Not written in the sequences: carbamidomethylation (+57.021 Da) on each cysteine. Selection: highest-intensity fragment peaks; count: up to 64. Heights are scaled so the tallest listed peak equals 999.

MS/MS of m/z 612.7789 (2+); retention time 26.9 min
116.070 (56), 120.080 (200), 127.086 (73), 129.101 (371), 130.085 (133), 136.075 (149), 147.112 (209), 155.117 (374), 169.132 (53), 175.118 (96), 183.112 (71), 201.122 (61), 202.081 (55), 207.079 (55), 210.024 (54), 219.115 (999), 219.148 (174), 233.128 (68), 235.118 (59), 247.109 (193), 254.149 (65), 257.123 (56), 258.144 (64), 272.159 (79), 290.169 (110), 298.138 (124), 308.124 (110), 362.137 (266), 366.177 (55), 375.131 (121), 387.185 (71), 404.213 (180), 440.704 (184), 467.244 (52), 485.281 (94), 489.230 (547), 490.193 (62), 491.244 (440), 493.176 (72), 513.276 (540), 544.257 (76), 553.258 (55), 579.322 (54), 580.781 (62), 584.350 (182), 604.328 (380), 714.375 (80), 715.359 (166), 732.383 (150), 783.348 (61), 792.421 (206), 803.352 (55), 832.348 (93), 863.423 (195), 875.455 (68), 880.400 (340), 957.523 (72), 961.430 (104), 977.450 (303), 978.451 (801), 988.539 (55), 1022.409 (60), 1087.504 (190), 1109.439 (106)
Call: M(+15.99)VDMQLSNE(+14.02)K (very likely, 90%)
Elemental formula: C49H85N13O19S2
Share of listed intensity explained: 51%
Protein match: N-acetylmuramic acid 6-phosphate etherase (murQ, A5FAF8)
Protein positions: 223-232
Protein's organism: Flavobacterium johnsoniae
Measured neutral mass: 1223.543 Da
Order taken from the database: M1-V2
Matched peaks: 147.112 = y1, 290.169 = y2, 404.213 = y3, 491.244 = y4, 604.328 = y5, 732.383 = y6, 863.423 = y7, 978.451 = y8, 247.109 = b2, 362.137 = b3, 493.176 = b4, 129.101 = y1-H2O, 130.085 = y1-NH3, 272.159 = y2-H2O, 387.185 = y3-NH3, 714.375 = y6-H2O, 715.359 = y6-NH3, 961.430 = y8-NH3, 183.112 = b2-CH4SO, 298.138 = b3-CH4SO, 219.115 = a2, 580.781 = p-CH4SO(2+), 201.122 = LS internal, 202.081 = SN internal, 375.131 = DMQ internal

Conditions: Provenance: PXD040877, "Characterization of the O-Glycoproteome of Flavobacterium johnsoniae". Sample species: Flavobacterium johnsoniae UW101. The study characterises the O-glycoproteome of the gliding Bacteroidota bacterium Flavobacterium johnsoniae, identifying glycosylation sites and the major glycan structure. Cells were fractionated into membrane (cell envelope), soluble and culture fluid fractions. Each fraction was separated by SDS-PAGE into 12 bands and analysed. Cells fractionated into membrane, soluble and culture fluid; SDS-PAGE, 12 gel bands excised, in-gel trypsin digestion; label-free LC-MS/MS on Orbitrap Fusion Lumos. Sample conditions: strain: UW101; material: soluble fraction; extract: SDS-PAGE gel bands, trypsin digest. Digestion enzyme: trypsin. Instrument: Orbitrap Fusion Lumos.